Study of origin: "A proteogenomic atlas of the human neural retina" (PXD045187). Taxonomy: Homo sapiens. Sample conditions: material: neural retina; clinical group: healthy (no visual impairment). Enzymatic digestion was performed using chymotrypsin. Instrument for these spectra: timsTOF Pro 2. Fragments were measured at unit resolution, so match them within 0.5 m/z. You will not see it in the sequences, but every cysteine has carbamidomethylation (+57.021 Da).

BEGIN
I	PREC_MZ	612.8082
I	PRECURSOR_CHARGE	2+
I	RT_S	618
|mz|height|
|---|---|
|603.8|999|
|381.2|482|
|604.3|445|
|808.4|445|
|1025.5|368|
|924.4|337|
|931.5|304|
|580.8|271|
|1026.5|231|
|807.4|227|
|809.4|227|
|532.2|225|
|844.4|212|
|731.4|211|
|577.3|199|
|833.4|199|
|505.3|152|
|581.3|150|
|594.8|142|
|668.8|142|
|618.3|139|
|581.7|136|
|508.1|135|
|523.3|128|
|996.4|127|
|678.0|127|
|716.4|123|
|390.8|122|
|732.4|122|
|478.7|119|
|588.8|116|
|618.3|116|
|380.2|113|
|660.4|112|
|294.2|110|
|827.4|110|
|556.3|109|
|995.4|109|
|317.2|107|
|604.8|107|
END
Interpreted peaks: 294.2 y2, 381.2 y3, 577.3 y10++, 603.8 prec-H2O++, 618.3 b6, 731.4 b7, 732.4 b7 isotope, 809.4 y7, 827.4 b8-NH3, 844.4 b8, 924.4 y8, 931.5 b9, 1025.5 y9, 1026.5 y9 isotope
ID: AKTDSDIISKM(+15.99) (0.90)
Modifications: oxidation on M11 | Elemental formula: C50H89N13O20S | Error: -4.0 ppm | Matched intensity: 48% | Bond coverage: 8 of 10 | Observed mass: 1223.602 Da